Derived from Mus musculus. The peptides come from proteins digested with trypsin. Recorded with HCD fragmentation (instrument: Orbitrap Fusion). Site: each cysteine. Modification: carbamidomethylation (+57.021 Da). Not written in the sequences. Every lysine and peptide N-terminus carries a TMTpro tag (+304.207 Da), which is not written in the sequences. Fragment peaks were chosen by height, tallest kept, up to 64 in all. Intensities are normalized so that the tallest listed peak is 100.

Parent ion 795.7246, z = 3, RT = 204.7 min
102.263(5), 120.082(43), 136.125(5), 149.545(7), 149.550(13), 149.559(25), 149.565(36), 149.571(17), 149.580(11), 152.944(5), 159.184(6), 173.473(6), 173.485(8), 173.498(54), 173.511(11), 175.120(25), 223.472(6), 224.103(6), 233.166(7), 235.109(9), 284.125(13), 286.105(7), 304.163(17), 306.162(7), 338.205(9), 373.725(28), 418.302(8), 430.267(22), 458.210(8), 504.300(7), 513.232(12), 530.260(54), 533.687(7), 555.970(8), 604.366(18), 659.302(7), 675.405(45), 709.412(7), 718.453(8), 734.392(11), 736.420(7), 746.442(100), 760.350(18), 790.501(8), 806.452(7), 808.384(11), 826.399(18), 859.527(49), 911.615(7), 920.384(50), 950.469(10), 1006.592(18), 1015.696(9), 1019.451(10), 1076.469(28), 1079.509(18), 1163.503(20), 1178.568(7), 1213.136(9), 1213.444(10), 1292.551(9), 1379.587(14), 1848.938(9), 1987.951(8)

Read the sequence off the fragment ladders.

The precursor ion at m/z 795.7246 carries charge 3+, so its neutral mass is 2384.152 Da.

y series, read from the C-terminus, beginning at water plus a proton (19.018):
y1 175.120: +156.102 = R
y2 304.163: +129.043 = E
y4 530.260: +226.097 = a gap (could be E + P, in either order)
y5 659.302: +129.042 = E
y6 760.350: +101.048 = T
y7 920.384: +160.034 = C(+57.02)
y8 1019.451: +99.067 = V
y9 1076.469: +57.018 = G
y10 1163.503: +87.034 = S
y11 1292.551: +129.048 = E
y12 1379.587: +87.036 = S
How far from the last y ion to MH+? 1005.57 = an unassigned stretch

From a start of one proton (1.007), the b ions read from the N-terminal end:
b1 418.302: +417.295 = L/I with the terminal +304.21
b(n) 604.366: +186.064 = a gap (could be W, or A + D, or E + G, in either order)
b(n) 675.405: +71.039 = A
b(n) 746.442: +71.037 = A
b(n) 859.527: +113.085 = L/I
b(n) 1006.592: +147.065 = F

From these steps alone: L[186.064]AALFSESGVCTE[226.097]ER. I and L are not distinguished.

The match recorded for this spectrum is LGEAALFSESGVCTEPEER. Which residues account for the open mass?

Gap 186.064 -> GE (186.064)
Gap 226.097 -> PE (226.095)
Calculated mass 2384.149 Da; observed 2384.152 Da.

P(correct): 99%
Annotated peaks: imm(F) at 120.082, y1 at 175.120, int(FS) at 235.109, y2 at 304.163, b1 at 418.302, y4-NH3 at 513.232, y4 at 530.260, b3 at 604.366, y5 at 659.302, b4 at 675.405, b5 at 746.442, y6 at 760.350, b6 at 859.527, y7 at 920.384, b7 at 1006.592, y8 at 1019.451, y9 at 1076.469, y10 at 1163.503, y11 at 1292.551, y12 at 1379.587
Likely co-fragmented peptide: ESMSSVPADVETDESVLMR, 3+, precursor 796.05. Ions: y2 at 306.162, y6 at 734.392, b5 at 826.399, y8 at 950.469, y9 at 1079.509